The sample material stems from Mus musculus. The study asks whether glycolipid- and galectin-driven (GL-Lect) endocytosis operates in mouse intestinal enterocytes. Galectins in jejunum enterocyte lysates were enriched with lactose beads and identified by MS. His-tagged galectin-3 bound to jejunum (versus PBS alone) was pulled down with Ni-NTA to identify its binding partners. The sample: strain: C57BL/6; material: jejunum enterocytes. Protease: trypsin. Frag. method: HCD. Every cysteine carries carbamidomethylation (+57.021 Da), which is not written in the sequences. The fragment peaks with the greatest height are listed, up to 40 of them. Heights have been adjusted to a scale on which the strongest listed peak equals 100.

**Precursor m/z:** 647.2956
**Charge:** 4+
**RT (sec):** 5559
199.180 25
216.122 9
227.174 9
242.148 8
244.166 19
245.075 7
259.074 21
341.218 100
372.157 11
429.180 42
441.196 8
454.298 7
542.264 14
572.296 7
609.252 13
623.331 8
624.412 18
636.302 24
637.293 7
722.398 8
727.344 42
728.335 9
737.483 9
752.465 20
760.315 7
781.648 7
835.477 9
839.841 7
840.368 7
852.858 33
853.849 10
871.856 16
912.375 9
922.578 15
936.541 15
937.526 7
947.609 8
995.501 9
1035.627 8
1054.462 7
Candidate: unidentified
Precursor neutral mass: 2585.153 Da